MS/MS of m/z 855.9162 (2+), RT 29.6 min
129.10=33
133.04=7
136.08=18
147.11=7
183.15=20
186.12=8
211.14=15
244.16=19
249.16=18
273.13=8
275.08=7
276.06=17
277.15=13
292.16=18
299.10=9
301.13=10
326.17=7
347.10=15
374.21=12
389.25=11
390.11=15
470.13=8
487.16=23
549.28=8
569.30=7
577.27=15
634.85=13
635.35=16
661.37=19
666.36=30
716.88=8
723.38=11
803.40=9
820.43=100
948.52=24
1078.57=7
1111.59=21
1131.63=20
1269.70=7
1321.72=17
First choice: [Carbamyl]-AC[Carbamidomethyl]DPIYKPGPPNNPK
Certainty: 0.99
Formula: C75H115N21O23S; From protein: Titin (TTN, Q8WZ42); Location: 23758-23772; Observed mass: 1709.818 Da; Order taken from the database: A1-C2, P11-N13
Peaks accounted for:
y8	820.43
y1-H2O	129.10
y6	666.36
y9	948.52
b4	487.16
y10	1111.59
internal-PI-CO	183.15
y2	244.16
y12 2+	661.37
internal-YK	292.16
internal-IY-CO	249.16
immonium Y	136.08
y12	1321.72
internal-C[Carbamidomethyl]D	276.06
b3	390.11
internal-PI	211.14
internal-PGPPNN	577.27
internal-IY	277.15
internal-PIY	374.21
y7	723.38
y8-NH3	803.40
immonium C(cam)	133.04
b2	275.08
y5	569.30
internal-DPI	326.17
y1	147.11

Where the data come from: Source species: Homo sapiens. Experimental condition: clinical group: histologically normal; time: fetal; material: heart; extract: basic reversed-phase peptide fractionation; method: basic reversed-phase fractionation, LTQ Orbitrap Elite; fraction: 13. The peptides come from proteins digested with trypsin. Fragmented by HCD.